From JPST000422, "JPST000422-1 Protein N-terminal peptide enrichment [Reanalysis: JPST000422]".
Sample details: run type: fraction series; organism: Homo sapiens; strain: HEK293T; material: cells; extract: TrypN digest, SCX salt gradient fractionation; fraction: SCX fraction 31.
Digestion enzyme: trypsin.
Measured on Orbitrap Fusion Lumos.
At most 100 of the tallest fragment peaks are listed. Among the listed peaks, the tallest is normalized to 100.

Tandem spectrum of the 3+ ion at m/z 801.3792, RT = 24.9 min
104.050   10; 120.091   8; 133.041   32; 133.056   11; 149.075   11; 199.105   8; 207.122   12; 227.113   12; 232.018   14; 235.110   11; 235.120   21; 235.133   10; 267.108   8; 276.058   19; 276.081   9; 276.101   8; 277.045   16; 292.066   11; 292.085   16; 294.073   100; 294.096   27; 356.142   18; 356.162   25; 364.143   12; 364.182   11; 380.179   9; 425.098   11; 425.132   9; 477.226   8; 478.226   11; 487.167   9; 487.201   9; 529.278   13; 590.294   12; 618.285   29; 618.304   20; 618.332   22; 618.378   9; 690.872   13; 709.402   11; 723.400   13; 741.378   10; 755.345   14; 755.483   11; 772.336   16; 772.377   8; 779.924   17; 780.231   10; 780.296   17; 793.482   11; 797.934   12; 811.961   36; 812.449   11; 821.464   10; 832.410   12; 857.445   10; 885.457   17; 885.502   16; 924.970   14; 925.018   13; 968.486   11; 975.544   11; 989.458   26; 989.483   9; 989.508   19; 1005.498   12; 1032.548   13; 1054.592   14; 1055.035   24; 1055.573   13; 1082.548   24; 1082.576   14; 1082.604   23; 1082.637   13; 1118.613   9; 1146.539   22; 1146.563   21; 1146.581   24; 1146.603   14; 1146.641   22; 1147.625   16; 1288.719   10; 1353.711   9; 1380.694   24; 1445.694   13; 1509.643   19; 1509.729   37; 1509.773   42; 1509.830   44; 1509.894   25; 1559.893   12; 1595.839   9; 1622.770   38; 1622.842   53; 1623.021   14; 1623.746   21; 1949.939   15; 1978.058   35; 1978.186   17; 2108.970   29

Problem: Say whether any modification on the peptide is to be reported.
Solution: Yes; oxidation on M3 and carbamidomethylation on C19.

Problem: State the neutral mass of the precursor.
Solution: Subtract 1.00728 from the m/z and multiply the result by 3: 2401.116 Da.

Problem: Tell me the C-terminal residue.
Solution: Aspartate, symbol D.

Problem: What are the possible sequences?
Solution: RQM[Oxidation]SVPGIFNPHEIPEEMC[Carbamidomethyl]D
P(correct): 99%

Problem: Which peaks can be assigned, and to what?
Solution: 104.05 [imm M]; 133.04 [imm C(cam)]; 276.06 [y2-H2O]; 294.07 [y2]; 356.14 [int. PEE]; 425.13 [y3]; 529.28 [int. PGIFN]; 618.30 [b5]; 690.87 [b12++]; 755.35 [b13++]; 772.38 [b7]; 780.23 [y6]; 821.46 [b8-CH4SO]; 885.46 [b8]; 924.97 [b16++]; 989.48 [b17++]; 1032.55 [b9]; 1055.04 [b18++]; 1082.58 [b10-CH4SO]; 1146.58 [b10]; 1380.69 [b12]; 1509.73 [b13]; 1622.84 [b14]; 2108.97 [b18]

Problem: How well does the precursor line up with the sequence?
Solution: Against the calculated m/z of 801.3573, the error is +27.3 ppm.